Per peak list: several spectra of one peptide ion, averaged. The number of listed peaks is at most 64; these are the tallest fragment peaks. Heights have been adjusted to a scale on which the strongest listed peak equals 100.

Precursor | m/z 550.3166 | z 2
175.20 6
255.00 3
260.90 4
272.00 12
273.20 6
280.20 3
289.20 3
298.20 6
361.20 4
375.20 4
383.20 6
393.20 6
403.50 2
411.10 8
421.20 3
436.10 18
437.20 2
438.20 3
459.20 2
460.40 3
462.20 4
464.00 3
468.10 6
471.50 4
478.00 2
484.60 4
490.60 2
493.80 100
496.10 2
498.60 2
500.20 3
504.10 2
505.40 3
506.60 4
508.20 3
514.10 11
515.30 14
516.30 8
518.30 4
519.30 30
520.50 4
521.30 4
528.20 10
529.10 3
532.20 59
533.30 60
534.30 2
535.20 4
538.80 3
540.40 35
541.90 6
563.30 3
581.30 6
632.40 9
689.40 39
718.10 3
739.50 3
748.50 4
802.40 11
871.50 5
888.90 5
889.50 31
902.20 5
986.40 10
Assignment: IPSIGLGTWR (99%)
Theoretical neutral mass: 1098.6186 Da; Protein match: Uncharacterized oxidoreductase C8E4.04 (SPBC8E4.04, O42888); Protein positions: 23-32; Organism: Schizosaccharomyces pombe
Peak assignments: y1 175.20 | b3-H2O 280.20 | b3 298.20 | y2 361.20 | a4 383.20 | b4 411.10 | y3 462.20 | y9^2 493.80 | y4 519.30 | b6-H2O 563.30 | b6 581.30 | y5 632.40 | y6 689.40 | b8 739.50 | y7 802.40 | y8-H2O 871.50 | y8 889.50 | y9 986.40

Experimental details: organism=Schizosaccharomyces pombe. Method used for fragmentation: CID. Expect fragment mass errors of up to 0.5 m/z.